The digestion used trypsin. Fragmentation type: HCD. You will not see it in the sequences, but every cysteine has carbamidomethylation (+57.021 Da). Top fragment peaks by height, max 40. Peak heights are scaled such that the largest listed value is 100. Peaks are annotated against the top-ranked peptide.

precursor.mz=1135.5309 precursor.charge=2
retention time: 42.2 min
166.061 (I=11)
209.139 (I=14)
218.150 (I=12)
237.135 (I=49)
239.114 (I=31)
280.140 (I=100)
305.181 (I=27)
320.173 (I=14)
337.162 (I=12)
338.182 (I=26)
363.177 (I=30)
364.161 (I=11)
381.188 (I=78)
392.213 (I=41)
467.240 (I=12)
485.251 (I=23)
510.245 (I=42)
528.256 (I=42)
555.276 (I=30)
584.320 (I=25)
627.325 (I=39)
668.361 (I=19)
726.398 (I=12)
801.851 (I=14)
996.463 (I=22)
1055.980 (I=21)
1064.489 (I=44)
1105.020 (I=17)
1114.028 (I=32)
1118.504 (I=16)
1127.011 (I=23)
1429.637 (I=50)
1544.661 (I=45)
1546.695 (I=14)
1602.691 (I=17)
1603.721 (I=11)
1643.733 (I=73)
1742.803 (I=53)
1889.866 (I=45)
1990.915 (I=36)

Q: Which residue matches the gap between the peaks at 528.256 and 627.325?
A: The gap is 99.069, which matches valine (V), residue mass 99.068.

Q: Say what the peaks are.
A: y_2 +AK (218.150) | y_3 +S (305.181) | y_4 +S (392.213) | y_5 +Y (555.276) | y_6 +I (668.361) | y_12 (1429.637) | y_13 +D (1544.661) | y_14 +V (1643.733) | y_15 +V (1742.803) | y_16 +F (1889.866) | y_17 +T (1990.915) | y_18++ +H (1064.489) | b_2 +(+43.01)-VH (280.140) | b_3 +T (381.188) | b_4 +F (528.256) | b_5 +V (627.325) | b_6 +V (726.398) | b_13 (1602.691) | b_13++ (801.851) | y_18-NH3++ (1055.980) | b_3-H2O (363.177) | b_4-H2O (510.245) | p-NH3++ (1127.011) | internal HT (239.114) | internal HTFV (485.251)

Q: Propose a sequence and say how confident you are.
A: (+43.01)-VHTFVVDCSNREDIYSSAK (99%)

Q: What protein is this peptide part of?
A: Estradiol 17-beta-dehydrogenase 11 (HSD17B11, Q8NBQ5), residues 87 to 105.

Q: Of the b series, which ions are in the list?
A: b2, b3, b4, b5, b6 and b13.

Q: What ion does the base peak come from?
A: m/z 280.140: b_2, the first 2 residues (VH), charge 1+.